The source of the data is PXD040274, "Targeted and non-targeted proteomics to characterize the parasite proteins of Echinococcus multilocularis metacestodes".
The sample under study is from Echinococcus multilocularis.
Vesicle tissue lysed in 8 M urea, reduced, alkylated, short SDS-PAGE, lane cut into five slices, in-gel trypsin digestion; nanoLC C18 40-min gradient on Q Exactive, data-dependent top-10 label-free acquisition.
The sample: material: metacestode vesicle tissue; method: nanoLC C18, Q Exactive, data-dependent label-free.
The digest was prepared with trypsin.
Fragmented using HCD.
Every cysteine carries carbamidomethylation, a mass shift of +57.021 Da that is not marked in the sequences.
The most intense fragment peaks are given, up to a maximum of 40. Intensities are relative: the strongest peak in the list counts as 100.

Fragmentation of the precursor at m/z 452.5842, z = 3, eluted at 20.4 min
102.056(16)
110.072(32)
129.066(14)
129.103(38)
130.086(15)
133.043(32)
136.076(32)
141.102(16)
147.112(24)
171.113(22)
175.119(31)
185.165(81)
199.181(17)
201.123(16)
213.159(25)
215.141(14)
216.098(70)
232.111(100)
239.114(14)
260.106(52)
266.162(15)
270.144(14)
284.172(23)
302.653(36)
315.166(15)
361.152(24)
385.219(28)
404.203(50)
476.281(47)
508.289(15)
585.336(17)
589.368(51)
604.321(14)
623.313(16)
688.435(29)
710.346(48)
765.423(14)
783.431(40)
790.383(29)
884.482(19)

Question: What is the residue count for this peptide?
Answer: 12 residues in total.

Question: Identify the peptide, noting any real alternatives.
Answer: IVCVTPTTVTHK
How sure: 99%
Other contenders: -

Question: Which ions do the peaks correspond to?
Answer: 185.17 = a2 | 783.43 = y7 | 129.10 = y1-H2O | 110.07 = H immonium | 133.04 = C(cam) immonium | 385.22 = y3 | 213.16 = b2 | 361.15 = int(CVT) | 147.11 = y1 | 284.17 = y2 | 884.48 = y8 | 585.34 = y5 | 266.16 = y2-H2O | 130.09 = y1-NH3 | 765.42 = y7-H2O

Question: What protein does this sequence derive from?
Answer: Calcineurin phosphoesterase (EmuJ_000718200, A0A068Y537), residues 276 to 287.

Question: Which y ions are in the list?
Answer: y1, y2, y3, y5, y7 and y8.